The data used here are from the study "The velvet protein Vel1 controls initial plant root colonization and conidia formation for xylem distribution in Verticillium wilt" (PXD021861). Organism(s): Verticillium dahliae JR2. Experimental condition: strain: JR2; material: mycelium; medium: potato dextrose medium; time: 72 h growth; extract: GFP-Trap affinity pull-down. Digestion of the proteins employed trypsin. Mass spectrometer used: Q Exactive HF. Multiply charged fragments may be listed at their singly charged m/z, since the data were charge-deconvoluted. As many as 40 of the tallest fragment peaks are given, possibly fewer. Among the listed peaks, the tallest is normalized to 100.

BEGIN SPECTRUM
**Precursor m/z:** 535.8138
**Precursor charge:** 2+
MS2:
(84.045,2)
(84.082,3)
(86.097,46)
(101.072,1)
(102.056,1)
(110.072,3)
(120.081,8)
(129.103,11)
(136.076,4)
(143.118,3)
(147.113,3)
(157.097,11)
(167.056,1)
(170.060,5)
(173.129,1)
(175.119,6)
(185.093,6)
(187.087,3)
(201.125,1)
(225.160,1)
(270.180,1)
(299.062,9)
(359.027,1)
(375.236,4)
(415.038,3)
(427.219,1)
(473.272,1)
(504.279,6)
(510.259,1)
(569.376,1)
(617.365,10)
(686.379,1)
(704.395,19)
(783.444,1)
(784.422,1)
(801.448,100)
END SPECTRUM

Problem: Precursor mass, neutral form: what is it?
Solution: Take the m/z, subtract 1.00728, multiply what remains by 2, and you get 1069.613 Da.

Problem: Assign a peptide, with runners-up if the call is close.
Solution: GVIPSLETVR
Estimated probability: 0.99

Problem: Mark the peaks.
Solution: 84.05 -> immonium E-H2O; 86.10 -> immonium L/I; 102.06 -> immonium E; 129.10 -> a2; 157.10 -> b2; 173.13 -> SL-CO internal; 175.12 -> y1; 185.09 -> PS internal; 201.13 -> SL internal; 270.18 -> b3; 375.24 -> y3; 427.22 -> PSLE internal; 504.28 -> y4; 617.37 -> y5; 686.38 -> y6-H2O; 704.40 -> y6; 783.44 -> y7-H2O; 784.42 -> y7-NH3; 801.45 -> y7

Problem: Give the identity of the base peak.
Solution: The ion observed at m/z 801.448 is y7. It represents the last 7 residues (PSLETVR), charge 1+.

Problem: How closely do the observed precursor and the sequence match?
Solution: Error -0.1 ppm vs. calculated m/z 535.8139.